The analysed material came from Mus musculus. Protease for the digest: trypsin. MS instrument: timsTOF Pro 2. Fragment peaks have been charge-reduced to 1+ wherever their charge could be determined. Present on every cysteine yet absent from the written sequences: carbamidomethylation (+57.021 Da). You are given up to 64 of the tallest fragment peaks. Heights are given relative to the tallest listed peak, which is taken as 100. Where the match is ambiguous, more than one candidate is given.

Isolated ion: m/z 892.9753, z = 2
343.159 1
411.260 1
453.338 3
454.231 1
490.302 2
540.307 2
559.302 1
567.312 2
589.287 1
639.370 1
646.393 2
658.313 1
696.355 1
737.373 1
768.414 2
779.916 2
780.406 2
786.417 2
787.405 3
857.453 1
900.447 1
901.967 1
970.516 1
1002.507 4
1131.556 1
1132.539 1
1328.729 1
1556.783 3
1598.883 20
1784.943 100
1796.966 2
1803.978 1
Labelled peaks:
ion	m/z
y4	490.302
y6	646.393
y15	1598.883
y16^2	857.453
b5	454.231
b6	567.312
b7	696.355
b15-H2O^2	737.373
p	1784.943
Match: ADPLGLEAEKDGVPVFK
Match confidence: probable
Other candidates: none close
PTMs: none
Theoretical neutral mass: 1783.9356 Da
Bonds covered: 7 of 16
Protein's organism: Mus musculus
Precursor neutral mass: 1783.936 Da
Order taken from the database: P3-G5, A8-D11, G12-V13, P14-K17